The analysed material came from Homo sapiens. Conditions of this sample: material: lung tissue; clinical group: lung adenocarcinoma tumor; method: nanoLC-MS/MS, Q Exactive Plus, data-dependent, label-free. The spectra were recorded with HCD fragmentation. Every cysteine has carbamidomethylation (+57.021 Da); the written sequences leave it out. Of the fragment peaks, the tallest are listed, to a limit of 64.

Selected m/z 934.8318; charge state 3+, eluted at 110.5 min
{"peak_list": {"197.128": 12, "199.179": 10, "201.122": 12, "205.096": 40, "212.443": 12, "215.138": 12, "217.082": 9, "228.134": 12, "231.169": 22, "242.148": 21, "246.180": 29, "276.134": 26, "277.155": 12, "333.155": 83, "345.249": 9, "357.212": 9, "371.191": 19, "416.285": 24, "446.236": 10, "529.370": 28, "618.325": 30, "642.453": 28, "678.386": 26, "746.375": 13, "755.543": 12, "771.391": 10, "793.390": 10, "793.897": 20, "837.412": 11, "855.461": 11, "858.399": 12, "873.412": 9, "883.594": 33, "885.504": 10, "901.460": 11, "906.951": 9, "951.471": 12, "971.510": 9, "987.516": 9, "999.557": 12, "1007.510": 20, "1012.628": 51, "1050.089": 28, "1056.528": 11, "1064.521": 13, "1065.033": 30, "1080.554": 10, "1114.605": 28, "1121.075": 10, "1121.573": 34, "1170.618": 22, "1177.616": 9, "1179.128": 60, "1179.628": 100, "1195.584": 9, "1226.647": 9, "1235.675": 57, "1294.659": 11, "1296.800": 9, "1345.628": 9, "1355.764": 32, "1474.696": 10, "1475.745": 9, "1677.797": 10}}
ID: GFQIEETIDRETSGNLEQLLLAVVK
Match probability: 0.99
Modified residues: none
Molecular formula: C123H204N32O42
Calculated monoisotopic mass: 2801.4811 Da
Share of listed intensity explained: 59%
Cleavages seen: 15 of 24
Source protein: Annexin A5 (ANXA5, P08758)
Position in protein: 218-242
Species: Homo sapiens
Stretches of unproven order: G1-F2, I8-D9, R10-L16, V24-K25
Fragment ions: int. TI-H2O at 197.128, b2 at 205.096, int. TI at 215.138, int. NL at 228.134, int. QI at 242.148, y2 at 246.180, int. FQ at 276.134, b3 at 333.155, y3 at 345.249, int. QIE at 371.191, y4 at 416.285, b4 at 446.236, y5 at 529.370, y6 at 642.453, y7 at 755.543, y8 at 883.594, y16^2 at 885.504, y18^2 at 999.557, y9 at 1012.628, y19^2 at 1050.089, y20^2 at 1114.605, y21-NH3^2 at 1170.618, y21^2 at 1179.128, y21^2 isotope at 1179.628, y22^2 at 1235.675